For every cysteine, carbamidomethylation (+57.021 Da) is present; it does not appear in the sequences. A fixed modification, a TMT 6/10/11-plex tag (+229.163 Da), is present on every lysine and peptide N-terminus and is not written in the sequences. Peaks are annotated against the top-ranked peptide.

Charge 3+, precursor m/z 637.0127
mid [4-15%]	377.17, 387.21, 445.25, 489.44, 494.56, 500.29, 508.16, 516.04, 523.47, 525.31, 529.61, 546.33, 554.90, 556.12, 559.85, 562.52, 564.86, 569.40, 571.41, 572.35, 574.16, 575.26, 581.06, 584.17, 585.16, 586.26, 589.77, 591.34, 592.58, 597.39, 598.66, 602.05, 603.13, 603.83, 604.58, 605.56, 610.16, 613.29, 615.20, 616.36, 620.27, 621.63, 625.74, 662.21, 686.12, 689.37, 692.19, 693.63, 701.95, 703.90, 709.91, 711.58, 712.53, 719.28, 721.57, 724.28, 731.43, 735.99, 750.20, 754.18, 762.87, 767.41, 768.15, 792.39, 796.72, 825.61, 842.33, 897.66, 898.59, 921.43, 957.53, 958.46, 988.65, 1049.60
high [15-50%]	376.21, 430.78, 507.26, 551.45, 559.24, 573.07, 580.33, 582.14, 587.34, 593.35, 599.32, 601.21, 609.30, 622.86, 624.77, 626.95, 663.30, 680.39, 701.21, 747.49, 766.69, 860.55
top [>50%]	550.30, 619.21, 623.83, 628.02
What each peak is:
| m/z | ion |
|---|---|
| 550.30 | y4 |
| 792.39 | y6 +EI |
| 921.43 | y7 +E |
| 1049.60 | y8 +Q |
| 525.31 | y8 2+ |
| 582.14 | y9 2+ +I |
| 747.49 | b4 |
| 860.55 | b5 +I |
| 988.65 | b6 +Q |
| 559.24 | b7 2+ +E |
| 623.83 | b8 2+ +E |
| 680.39 | b9 2+ +I |
| 663.30 | y5 or y10 2+ |
| 551.45 | y4 13C |
Assignment: LLQYIQEEIPDYR (fairly confident)
Formula: C85[13C]4H138N19[15N]O26
Calculated mass: 1908.0196 Da
Precursor mass error: -1.7 ppm
Matched intensity: 24%
Cleavages seen: 6 of 12
Source protein: Phosphoribosyl pyrophosphate synthase-associated protein 2 (Prpsap2, O08618)
Residues: 169-181
Taxon: Rattus norvegicus

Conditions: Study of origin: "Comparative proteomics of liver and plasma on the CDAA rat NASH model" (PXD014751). The sample analysed here came from Rattus norvegicus. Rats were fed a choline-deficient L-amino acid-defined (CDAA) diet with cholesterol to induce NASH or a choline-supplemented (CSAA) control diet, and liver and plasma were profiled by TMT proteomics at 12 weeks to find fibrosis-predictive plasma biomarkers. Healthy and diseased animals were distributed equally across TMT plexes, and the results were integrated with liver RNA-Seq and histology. Experimental condition: strain: Han Wistar (RjHan:WI); time: 12 weeks on diet; diet: CDAA and CSAA animals mixed in one TMT plex. Cleaved with trypsin. Peptides were fragmented with CID and the spectra were recorded on Orbitrap Fusion Lumos. The fragment scans are low resolution (about ±0.5 m/z).